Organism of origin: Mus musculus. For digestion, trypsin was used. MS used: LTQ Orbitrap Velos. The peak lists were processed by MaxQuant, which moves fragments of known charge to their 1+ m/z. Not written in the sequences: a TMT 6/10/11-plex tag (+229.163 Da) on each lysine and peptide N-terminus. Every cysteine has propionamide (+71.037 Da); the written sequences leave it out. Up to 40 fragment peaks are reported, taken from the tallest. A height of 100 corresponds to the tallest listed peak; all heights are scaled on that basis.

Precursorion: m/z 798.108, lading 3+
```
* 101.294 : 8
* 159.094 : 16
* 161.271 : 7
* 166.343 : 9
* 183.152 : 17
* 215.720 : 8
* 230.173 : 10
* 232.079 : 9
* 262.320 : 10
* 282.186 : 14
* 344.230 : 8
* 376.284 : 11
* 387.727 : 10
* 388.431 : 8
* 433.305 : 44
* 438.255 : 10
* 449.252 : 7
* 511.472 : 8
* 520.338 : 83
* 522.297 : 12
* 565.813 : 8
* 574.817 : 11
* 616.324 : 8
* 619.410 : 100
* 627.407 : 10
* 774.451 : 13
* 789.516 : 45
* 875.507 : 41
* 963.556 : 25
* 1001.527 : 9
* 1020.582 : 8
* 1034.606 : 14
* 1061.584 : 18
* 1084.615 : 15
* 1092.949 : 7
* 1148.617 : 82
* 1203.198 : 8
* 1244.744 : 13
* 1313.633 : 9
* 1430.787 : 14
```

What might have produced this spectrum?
{"IGVGAM(ox)TWSPLACGIVSGK": "99%"}

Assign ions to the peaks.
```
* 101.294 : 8 n/a
* 159.094 : 16 Imm-W
* 161.271 : 7 n/a
* 166.343 : 9 n/a
* 183.152 : 17 n/a
* 215.720 : 8 n/a
* 230.173 : 10 tag ion
* 232.079 : 9 internal-CG
* 262.320 : 10 n/a
* 282.186 : 14 internal-PLA
* 344.230 : 8 n/a
* 376.284 : 11 y1
* 387.727 : 10 n/a
* 388.431 : 8 n/a
* 433.305 : 44 y2
* 438.255 : 10 n/a
* 449.252 : 7 n/a
* 511.472 : 8 n/a
* 520.338 : 83 y3
* 522.297 : 12 n/a
* 565.813 : 8 n/a
* 574.817 : 11 n/a
* 616.324 : 8 n/a
* 619.410 : 100 y4
* 627.407 : 10 b5
* 774.451 : 13 b6
* 789.516 : 45 y6
* 875.507 : 41 b7
* 963.556 : 25 n/a
* 1001.527 : 9 n/a
* 1020.582 : 8 n/a
* 1034.606 : 14 y8
* 1061.584 : 18 b8
* 1084.615 : 15 b9-CH4SO
* 1092.949 : 7 n/a
* 1148.617 : 82 b9
* 1203.198 : 8 n/a
* 1244.744 : 13 y10
* 1313.633 : 9 n/a
* 1430.787 : 14 n/a
```

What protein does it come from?
Voltage-gated potassium channel subunit beta-2 (Kcnab2, P62482), residues 236 to 254.

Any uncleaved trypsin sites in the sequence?
No missed cleavages.

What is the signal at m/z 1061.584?
You are looking at b8 at m/z 1061.584, which corresponds to the first 8 residues (IGVGAMTW), charge 1+.

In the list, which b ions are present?
b5, b6, b7, b8 and b9.